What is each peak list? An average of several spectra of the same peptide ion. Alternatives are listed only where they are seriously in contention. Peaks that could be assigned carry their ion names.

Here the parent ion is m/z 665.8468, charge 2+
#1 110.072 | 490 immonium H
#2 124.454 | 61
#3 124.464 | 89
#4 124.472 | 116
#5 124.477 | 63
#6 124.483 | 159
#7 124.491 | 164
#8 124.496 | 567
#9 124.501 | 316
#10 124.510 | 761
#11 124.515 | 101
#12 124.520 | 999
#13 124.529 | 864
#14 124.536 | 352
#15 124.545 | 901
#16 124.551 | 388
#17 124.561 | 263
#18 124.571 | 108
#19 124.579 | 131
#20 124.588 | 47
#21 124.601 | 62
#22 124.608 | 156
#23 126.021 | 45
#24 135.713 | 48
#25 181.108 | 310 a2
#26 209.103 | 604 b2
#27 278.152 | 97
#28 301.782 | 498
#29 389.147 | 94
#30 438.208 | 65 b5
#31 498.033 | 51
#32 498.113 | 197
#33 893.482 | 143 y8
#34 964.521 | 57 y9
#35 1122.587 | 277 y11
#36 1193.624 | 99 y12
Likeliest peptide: HASAAPARPQPVE
Est. probability: 90%
Modifications: none; Bonds covered: 4 of 12; Protein match: Ribonuclease E (rne, P21513); Location: 1049-1061; Species: Escherichia coli; Residues whose order the peaks leave open: S3-A4, P6-E13

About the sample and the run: Origin (species): Escherichia coli. Fragmentation used: HCD.